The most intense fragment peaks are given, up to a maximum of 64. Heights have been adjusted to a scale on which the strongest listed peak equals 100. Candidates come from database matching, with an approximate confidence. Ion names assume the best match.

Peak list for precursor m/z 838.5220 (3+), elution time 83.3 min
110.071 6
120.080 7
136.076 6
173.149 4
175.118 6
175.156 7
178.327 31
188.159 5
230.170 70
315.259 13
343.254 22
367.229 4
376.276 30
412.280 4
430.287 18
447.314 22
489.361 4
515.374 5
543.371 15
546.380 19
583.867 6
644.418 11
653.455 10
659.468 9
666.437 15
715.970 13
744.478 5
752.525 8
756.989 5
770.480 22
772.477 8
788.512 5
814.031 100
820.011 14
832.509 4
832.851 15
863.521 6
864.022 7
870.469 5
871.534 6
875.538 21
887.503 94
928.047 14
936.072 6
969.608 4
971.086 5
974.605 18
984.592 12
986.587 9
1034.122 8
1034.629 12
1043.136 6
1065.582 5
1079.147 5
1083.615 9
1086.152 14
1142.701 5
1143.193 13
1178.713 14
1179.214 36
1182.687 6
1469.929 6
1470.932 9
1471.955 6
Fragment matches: 376.28 y(1) +K(tmt); 447.31 y(2) +A; 546.38 y(3) +V; 659.47 y(4) +I; 788.51 y(5) +E; 875.54 y(6) +S; 974.61 y(7) +V; 666.44 y(8)^2+ +K(tmt); 715.97 y(9)^2+ +V; 814.03 y(11)^2+ +PV; 871.53 y(12)^2+ +D; 1086.15 y(16)^2+; 343.25 b(1) +(tmt)-L; 430.29 b(2) +S; 543.37 b(3) +L; 644.42 b(4) +T; 772.48 b(5) +Q; 887.50 b(6) +D; 1083.62 b(8) +PV; 1182.69 b(9) +V; 770.48 b(10)^2+ +K(tmt); 820.01 b(11)^2+ +V; 863.52 b(12)^2+ +S; 928.05 b(13)^2+ +E; 984.59 b(14)^2+ +I; 1034.12 b(15)^2+ +V; 756.99 y(10)-17^2+; 412.28 b(2)-18; 870.47 b(6)-17; 315.26 a(1); 515.37 a(3); 744.48 a(5); 832.51 parent-18^3+; 832.85 parent-17^3+; 653.46 internal-PVVK(tmt); 752.53 internal-PVVK(tmt)V; 230.17 tag ion; 864.02 b(12)^2+ M+1; 1034.63 b(15)^2+ M+1
Rank 1: (tmt)-LSLTQDPVVK(tmt)VSEIVAK(tmt)
ID confidence: high, 99%
Chemical formula: C106[13C]12H204N23[15N]3O32 | Calculated monoisotopic mass: 2512.5449 Da | Explained intensity: 76% | Cleavages seen: 15 of 16 | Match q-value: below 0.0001 | Protein: Heat shock 70 kDa protein 4L (HSPA4L, O95757) | Position in protein: 758-774 | Protein's organism: Homo sapiens | Observed mass: 2512.544 Da

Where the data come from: Organism(s): Homo sapiens. Enzyme used for proteolysis: trypsin. Instrument = Orbitrap Fusion Lumos; fragmentation = HCD.